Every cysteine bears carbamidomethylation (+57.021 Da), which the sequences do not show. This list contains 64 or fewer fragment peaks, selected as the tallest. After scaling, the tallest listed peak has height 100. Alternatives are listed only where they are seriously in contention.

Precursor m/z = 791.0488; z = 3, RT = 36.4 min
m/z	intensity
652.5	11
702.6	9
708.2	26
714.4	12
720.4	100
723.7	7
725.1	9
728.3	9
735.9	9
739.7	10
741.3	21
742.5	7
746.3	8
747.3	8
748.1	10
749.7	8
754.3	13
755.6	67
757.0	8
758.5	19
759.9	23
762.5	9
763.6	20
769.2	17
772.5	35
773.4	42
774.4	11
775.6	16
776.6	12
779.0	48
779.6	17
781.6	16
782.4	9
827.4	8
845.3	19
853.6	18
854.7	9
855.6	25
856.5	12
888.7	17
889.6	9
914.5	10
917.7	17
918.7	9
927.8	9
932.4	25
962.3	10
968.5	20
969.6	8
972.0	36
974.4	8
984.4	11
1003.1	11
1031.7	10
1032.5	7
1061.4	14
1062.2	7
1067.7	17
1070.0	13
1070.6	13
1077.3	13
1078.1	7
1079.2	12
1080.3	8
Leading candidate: ITGSALQALLVDQESPQSDGES(-18.01)SG
ID confidence: 15%
Could also be: ITGSALQALLVDQESPQSDGESS(-18.01)G (prob. 15%)
The peaks do not settle the modification site.
Marked peaks, assuming the first:
652.5	11	unassigned
702.6	9	unassigned
708.2	26	unassigned
714.4	12	unassigned
720.4	100	b(14)++
723.7	7	unassigned
725.1	9	unassigned
728.3	9	unassigned
735.9	9	unassigned
739.7	10	unassigned
741.3	21	unassigned
742.5	7	unassigned
746.3	8	unassigned
747.3	8	unassigned
748.1	10	unassigned
749.7	8	unassigned
754.3	13	unassigned
755.6	67	unassigned
757.0	8	unassigned
758.5	19	unassigned
759.9	23	unassigned
762.5	9	unassigned
763.6	20	unassigned
769.2	17	unassigned
772.5	35	unassigned
773.4	42	unassigned
774.4	11	unassigned
775.6	16	unassigned
776.6	12	unassigned
779.0	48	unassigned
779.6	17	unassigned
781.6	16	unassigned
782.4	9	unassigned
827.4	8	unassigned
845.3	19	y(9)+
853.6	18	unassigned
854.7	9	unassigned
855.6	25	unassigned
856.5	12	unassigned
888.7	17	unassigned
889.6	9	unassigned
914.5	10	unassigned
917.7	17	unassigned
918.7	9	unassigned
927.8	9	unassigned
932.4	25	y(10)+
962.3	10	unassigned
968.5	20	b(10)+
969.6	8	b(10)+ isotope
972.0	36	unassigned
974.4	8	unassigned
984.4	11	unassigned
1003.1	11	unassigned
1031.7	10	unassigned
1032.5	7	unassigned
1061.4	14	y(11)+
1062.2	7	y(11)+ isotope
1067.7	17	b(11)+
1070.0	13	unassigned
1070.6	13	b(21)++
1077.3	13	unassigned
1078.1	7	unassigned
1079.2	12	unassigned
1080.3	8	unassigned

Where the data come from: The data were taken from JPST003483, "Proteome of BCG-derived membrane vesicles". Organism: Mycobacterium tuberculosis variant bovis BCG. The digest was prepared with trypsin. The peptides were measured on LTQ Orbitrap Velos Pro. Low-resolution MS/MS; allow 0.5 m/z on fragment masses.